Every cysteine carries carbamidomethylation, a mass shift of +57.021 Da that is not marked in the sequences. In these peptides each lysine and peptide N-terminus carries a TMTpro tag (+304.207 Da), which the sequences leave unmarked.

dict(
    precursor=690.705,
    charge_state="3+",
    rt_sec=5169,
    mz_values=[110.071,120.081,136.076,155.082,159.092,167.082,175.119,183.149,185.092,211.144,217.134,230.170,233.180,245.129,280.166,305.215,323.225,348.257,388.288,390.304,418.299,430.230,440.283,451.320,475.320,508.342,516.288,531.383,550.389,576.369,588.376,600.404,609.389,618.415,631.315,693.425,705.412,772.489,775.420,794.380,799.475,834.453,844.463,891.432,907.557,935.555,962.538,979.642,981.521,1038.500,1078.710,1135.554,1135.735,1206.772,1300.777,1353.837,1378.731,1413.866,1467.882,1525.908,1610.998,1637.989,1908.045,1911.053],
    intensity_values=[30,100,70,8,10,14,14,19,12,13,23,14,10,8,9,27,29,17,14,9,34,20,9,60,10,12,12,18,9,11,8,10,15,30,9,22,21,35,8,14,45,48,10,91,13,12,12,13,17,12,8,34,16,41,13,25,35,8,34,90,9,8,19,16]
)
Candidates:
1) ILSPGYPFPYDNNLR 99%
Modified residues: only the fixed ones
Molecular formula: C91[13C]7H145N21[15N]2O26
Calculated monoisotopic mass: 2069.0907 Da
Share of listed intensity explained: 38%
Backbone bonds with an ion: 11 of 14
Precursor neutral mass: 2069.093 Da
Order not fixed by the main ion series: P4-G5, N12-L14
Peak assignments: 120.081 (imm F), 136.076 (imm Y), 175.119 (y1+), 305.215 (cleaved tag), 390.304 (a1+), 418.299 (b1+), 516.288 (y4+), 531.383 (b2+), 600.404 (b3-H2O+), 618.415 (b3+), 631.315 (y5+), 772.489 (b5+), 794.380 (y6+), 891.432 (y7+), 907.557 (a6+), 935.555 (b6+), 1038.500 (y8+), 1135.554 (y9+)

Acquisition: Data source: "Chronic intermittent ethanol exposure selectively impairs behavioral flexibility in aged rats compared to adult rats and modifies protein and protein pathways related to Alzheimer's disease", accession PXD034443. Source species: Rattus norvegicus. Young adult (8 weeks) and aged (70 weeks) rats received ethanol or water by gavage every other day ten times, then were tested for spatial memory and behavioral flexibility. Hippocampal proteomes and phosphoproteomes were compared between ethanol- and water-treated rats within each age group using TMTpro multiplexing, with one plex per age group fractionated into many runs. Conditions of this sample: material: hippocampus; time: aged (70 weeks old at start); tmt mix: ethanol gavage and water gavage rats; fraction: 14. Proteolytic enzyme: trypsin. Measured on Q Exactive HF.